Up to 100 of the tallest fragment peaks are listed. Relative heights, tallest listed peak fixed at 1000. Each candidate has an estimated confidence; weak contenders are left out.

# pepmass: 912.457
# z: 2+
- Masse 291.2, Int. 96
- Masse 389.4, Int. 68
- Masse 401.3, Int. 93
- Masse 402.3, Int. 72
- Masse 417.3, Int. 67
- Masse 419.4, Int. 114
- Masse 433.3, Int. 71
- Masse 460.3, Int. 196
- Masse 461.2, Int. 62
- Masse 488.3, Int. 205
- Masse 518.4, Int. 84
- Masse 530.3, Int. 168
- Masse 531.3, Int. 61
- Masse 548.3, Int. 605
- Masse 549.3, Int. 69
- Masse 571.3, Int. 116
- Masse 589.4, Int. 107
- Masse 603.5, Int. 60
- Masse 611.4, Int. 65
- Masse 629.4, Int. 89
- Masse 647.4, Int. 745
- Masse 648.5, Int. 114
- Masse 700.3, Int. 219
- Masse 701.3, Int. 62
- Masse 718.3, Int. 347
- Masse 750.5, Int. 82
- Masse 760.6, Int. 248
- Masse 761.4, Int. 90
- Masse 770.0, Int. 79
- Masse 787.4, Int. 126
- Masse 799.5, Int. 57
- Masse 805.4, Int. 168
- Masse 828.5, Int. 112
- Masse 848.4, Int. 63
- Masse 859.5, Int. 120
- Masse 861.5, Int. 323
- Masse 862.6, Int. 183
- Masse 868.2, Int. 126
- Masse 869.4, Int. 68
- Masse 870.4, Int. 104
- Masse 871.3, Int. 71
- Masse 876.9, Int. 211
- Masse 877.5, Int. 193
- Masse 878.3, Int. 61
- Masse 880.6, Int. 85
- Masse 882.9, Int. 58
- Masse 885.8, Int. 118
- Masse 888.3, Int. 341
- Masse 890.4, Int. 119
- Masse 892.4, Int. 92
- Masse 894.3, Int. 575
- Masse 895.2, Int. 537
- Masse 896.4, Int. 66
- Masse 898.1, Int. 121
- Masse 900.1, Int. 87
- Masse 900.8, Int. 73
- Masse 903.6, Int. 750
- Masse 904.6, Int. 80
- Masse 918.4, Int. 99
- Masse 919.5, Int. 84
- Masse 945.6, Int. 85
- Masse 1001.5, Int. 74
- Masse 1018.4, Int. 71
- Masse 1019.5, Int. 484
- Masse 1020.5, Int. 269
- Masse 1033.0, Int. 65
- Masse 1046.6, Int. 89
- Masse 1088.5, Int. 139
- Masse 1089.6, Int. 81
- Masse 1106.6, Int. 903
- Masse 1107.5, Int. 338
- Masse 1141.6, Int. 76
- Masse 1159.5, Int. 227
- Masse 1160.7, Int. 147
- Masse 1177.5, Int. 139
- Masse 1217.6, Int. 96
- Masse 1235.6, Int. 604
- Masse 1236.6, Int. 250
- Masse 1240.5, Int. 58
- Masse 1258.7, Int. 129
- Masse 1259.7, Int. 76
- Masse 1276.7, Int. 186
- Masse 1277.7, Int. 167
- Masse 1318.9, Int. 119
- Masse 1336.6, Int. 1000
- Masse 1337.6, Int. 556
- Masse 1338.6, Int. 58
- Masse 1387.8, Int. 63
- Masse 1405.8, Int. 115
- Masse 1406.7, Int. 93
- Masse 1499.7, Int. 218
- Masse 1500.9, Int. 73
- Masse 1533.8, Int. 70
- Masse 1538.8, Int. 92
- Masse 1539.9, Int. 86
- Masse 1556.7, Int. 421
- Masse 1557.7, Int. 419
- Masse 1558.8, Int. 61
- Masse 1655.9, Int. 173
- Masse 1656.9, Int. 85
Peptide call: APVGYTESTGTIVEQSGK, probability 0.99
Modified residues: none; Elemental formula: C78H126N20O30; Share of listed intensity explained: 71%; Cleavages seen: 14 of 17; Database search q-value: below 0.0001; Observed mass: 1822.899 Da; Stretches of unproven order: T11-I12, S16-K18
Fragment annotation:
  291.2 y3+
  460.3 a5+
  488.3 b5+
  530.3 y5-H2O+
  548.3 y5+
  549.3 y5+ isotope
  571.3 b6-H2O+
  589.4 b6+
  629.4 y6-H2O+
  647.4 y6+
  648.5 y6+ isotope
  700.3 b7-H2O+
  718.3 b7+
  750.5 y14++
  770.0 y15-H2O++
  787.4 b8-H2O+
  805.4 b8+
  828.5 y16++
  861.5 y8+
  862.6 y8+ isotope
  876.9 y17++
  903.6 p-H2O++
  918.4 y9+
  1001.5 y10-H2O+
  1019.5 y10+
  1020.5 y10+ isotope
  1046.6 b11-H2O+
  1088.5 y11-H2O+
  1089.6 y11-H2O+ isotope
  1106.6 y11+
  1107.5 y11+ isotope
  1159.5 b12-H2O+
  1160.7 b12-H2O+ isotope
  1177.5 b12+
  1217.6 y12-H2O+
  1235.6 y12+
  1236.6 y12+ isotope
  1258.7 b13-H2O+
  1259.7 b13-H2O+ isotope
  1276.7 b13+
  1277.7 b13+ isotope
  1336.6 y13+
  1337.6 y13+ isotope
  1405.8 b14+
  1406.7 b14+ isotope
  1499.7 y14+
  1500.9 y14+ isotope
  1533.8 b15+
  1556.7 y15+
  1557.7 y15+ isotope
  1655.9 y16+
  1656.9 y16+ isotope

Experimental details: organism=Magallana gigas. Sample conditions: material: gill mitochondria; extract: phosphoprotein-enriched mitochondrial proteins. Peptides were produced with trypsin as the protease. Expect fragment mass errors of up to 0.5 m/z.